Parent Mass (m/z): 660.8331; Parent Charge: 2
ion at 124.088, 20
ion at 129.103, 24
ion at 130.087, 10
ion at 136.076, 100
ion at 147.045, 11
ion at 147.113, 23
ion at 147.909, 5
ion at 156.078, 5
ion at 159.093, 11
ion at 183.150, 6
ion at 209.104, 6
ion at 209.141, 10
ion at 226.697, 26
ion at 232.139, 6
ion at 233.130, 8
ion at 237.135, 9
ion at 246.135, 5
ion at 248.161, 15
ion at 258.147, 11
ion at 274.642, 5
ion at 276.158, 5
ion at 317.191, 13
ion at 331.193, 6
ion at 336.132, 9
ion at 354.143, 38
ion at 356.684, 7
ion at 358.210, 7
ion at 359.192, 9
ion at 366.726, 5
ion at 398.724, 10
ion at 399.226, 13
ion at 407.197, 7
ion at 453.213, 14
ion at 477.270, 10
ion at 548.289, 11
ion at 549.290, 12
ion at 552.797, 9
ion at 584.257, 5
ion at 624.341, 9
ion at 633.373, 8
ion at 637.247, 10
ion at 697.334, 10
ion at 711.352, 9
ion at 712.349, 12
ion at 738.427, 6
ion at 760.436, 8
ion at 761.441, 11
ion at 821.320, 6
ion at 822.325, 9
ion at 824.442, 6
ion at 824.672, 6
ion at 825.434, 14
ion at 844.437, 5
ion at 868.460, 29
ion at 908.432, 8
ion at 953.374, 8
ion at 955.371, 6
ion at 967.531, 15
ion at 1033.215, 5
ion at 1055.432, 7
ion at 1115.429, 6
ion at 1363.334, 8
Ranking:
  TDHVMLFTQTK - confident, 99%
Molecular formula: C58H93N15O18S; Error: -2.1 ppm; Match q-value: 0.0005; Protein: Probable ATP-dependent RNA helicase DDX27 (DDX27, Q96GQ7); Protein positions: 432-442; Residues whose order the peaks leave open: T1-D2, T8-Q9
Assigned peaks:
ion at 124.088, 20 "n/a"
ion at 129.103, 24 "y1-H2O"
ion at 130.087, 10 "y1-NH3"
ion at 136.076, 100 "n/a"
ion at 147.045, 11 "n/a"
ion at 147.113, 23 "y1"
ion at 147.909, 5 "n/a"
ion at 156.078, 5 "n/a"
ion at 159.093, 11 "n/a"
ion at 183.150, 6 "n/a"
ion at 209.104, 6 "n/a"
ion at 209.141, 10 "n/a"
ion at 226.697, 26 "n/a"
ion at 232.139, 6 "n/a"
ion at 233.130, 8 "n/a"
ion at 237.135, 9 "n/a"
ion at 246.135, 5 "n/a"
ion at 248.161, 15 "y2"
ion at 258.147, 11 "n/a"
ion at 274.642, 5 "n/a"
ion at 276.158, 5 "n/a"
ion at 317.191, 13 "n/a"
ion at 331.193, 6 "n/a"
ion at 336.132, 9 "b3-H2O"
ion at 354.143, 38 "b3"
ion at 356.684, 7 "n/a"
ion at 358.210, 7 "y3-H2O"
ion at 359.192, 9 "y3-NH3"
ion at 366.726, 5 "n/a"
ion at 398.724, 10 "n/a"
ion at 399.226, 13 "n/a"
ion at 407.197, 7 "n/a"
ion at 453.213, 14 "b4"
ion at 477.270, 10 "y4"
ion at 548.289, 11 "n/a"
ion at 549.290, 12 "n/a"
ion at 552.797, 9 "y9²⁺"
ion at 584.257, 5 "b5"
ion at 624.341, 9 "y5"
ion at 633.373, 8 "n/a"
ion at 637.247, 10 "n/a"
ion at 697.334, 10 "b6"
ion at 711.352, 9 "n/a"
ion at 712.349, 12 "n/a"
ion at 738.427, 6 "n/a"
ion at 760.436, 8 "n/a"
ion at 761.441, 11 "n/a"
ion at 821.320, 6 "n/a"
ion at 822.325, 9 "n/a"
ion at 824.442, 6 "n/a"
ion at 824.672, 6 "n/a"
ion at 825.434, 14 "n/a"
ion at 844.437, 5 "n/a"
ion at 868.460, 29 "y7"
ion at 908.432, 8 "n/a"
ion at 953.374, 8 "n/a"
ion at 955.371, 6 "n/a"
ion at 967.531, 15 "y8"
ion at 1033.215, 5 "n/a"
ion at 1055.432, 7 "n/a"
ion at 1115.429, 6 "n/a"
ion at 1363.334, 8 "n/a"

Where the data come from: Sample: Homo sapiens. Sample details: strain: HEK293T; material: nuclear extract; extract: pull-down with biotinylated G4-containing core promoter DNA; treatment: vehicle (DMSO). Proteolytic enzyme: trypsin. The measurements used Orbitrap Exploris 480 as the mass spectrometer and HCD for fragmentation.